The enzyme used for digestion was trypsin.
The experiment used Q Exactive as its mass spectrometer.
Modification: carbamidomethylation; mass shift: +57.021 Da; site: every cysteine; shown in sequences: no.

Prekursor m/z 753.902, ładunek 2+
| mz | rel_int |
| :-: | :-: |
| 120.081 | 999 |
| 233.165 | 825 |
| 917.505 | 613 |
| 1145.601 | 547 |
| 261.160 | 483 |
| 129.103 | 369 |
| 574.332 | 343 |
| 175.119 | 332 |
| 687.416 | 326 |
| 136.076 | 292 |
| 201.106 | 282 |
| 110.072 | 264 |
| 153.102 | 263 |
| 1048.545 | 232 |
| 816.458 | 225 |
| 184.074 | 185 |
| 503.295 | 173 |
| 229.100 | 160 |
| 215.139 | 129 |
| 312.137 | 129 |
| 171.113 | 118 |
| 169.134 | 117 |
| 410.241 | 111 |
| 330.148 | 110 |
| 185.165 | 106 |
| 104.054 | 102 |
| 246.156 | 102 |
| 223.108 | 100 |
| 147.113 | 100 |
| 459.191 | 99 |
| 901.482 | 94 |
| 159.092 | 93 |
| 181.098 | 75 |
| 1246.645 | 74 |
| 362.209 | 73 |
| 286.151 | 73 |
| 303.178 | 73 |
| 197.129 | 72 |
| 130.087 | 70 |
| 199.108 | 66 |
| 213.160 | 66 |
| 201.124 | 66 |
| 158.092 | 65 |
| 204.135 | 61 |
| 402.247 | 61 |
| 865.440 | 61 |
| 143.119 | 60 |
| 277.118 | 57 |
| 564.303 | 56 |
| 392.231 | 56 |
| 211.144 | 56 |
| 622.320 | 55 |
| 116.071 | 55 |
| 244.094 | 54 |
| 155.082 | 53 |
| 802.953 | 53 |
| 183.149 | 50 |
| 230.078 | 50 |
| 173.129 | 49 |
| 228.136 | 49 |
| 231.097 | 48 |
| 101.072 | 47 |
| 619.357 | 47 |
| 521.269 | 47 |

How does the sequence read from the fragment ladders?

The neutral mass calculated from the precursor m/z 753.902 and charge 2+ is 1505.789 Da.

y ladder as read from the C-terminus, with water plus a proton (19.018) as the base:
y1 175.119: +156.101 = R
y2 303.178: +128.059 = Q
y3 402.247: +99.069 = V
y4 503.295: +101.048 = T
y5 574.332: +71.037 = A
y6 687.416: +113.084 = L/I
y7 816.458: +129.042 = E
y8 917.505: +101.047 = T
y9 1048.545: +131.040 = M
y10 1145.601: +97.056 = P
y11 1246.645: +101.044 = T
Going from the last y ion to the whole peptide (MH+): 260.15 = a gap consistent with F + L/I

The b-ion series, read from the N-terminus, with a start of 1.007 (one proton):
b2 261.160: +260.153 = a gap consistent with F + L/I
b3 362.209: +101.049 = T

Partial sequence: <gap 260.153>TPMTELATVQR. Leu and Ile weigh the same, so both are written L.

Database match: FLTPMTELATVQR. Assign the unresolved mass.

FL accounts for the 260.153 gap (calc. 260.152).
Whole peptide: calculated 1505.791 Da, measured 1505.789.

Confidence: 0.99
Ion assignments: 101.072 Imm-Q | 104.054 Imm-M | 120.081 Imm-F | 158.092 y1-NH3 | 171.113 internal TP-CO | 173.129 internal TV-CO | 175.119 y1 | 181.098 internal TP-H2O | 197.129 internal LT-H2O | 199.108 internal TP | 201.106 internal PM-CO | 201.124 internal TV | 215.139 internal LT | 228.136 internal VQ | 229.100 internal PM | 231.097 internal TE | 233.165 a2 | 261.160 b2 | 286.151 y2-NH3 | 303.178 y2 | 312.137 internal TPM-H2O | 330.148 internal TPM | 362.209 b3 | 402.247 y3 | 459.191 internal PMTE | 503.295 y4 | 564.303 y10-H2O(2+) | 574.332 y5 | 687.416 y6 | 816.458 y7 | 917.505 y8 | 1048.545 y9 | 1145.601 y10 | 1246.645 y11